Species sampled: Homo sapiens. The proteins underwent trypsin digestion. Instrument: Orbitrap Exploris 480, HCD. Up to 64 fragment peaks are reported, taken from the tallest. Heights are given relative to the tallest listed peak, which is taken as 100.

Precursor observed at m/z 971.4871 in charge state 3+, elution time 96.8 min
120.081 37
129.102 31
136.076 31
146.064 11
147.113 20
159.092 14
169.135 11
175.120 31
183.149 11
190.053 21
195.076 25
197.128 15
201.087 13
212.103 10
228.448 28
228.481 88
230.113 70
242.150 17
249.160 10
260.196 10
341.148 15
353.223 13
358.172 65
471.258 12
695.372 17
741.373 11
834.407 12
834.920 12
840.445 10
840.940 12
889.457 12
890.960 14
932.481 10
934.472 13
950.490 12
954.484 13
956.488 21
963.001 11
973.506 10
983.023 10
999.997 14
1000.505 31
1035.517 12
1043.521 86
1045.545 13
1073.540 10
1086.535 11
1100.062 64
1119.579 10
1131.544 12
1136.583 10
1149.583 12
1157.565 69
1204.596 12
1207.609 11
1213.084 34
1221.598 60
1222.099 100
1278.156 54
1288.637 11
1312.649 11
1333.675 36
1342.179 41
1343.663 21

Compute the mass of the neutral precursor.
Mass (neutral) 2911.439 Da, computed as (m/z − 1.00728) × 3.

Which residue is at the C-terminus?
Arginine, R.

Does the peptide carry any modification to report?
No modification to report.

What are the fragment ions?
175.120 (y1) | 741.373 (y13++) | 834.407 (y14++) | 890.960 (y15++) | 956.488 (y16++) | 999.997 (y17++) | 1043.521 (y18++) | 1100.062 (y19++) | 1157.565 (y20++) | 1221.598 (y21++) | 1278.156 (y22++) | 1342.179 (y23++) | 230.113 (b2) | 358.172 (b3) | 471.258 (b4) | 934.472 (y8-NH3) | 1213.084 (y21-NH3++) | 1333.675 (y23-NH3++) | 212.103 (b2-H2O) | 341.148 (b3-NH3) | 201.087 (int(AE)) | 242.150 (int(QL)) | 120.081 (imm(F)) | 159.092 (imm(W)) | 1000.505 (y17++ M+1) | 1222.099 (y21++ M+1)

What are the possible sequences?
{"TQQLQDISSMLWTNMAISSVAEFRR": "confident"}

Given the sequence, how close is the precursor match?
That is an error of +2.5 ppm, since the calculated m/z is 971.4846.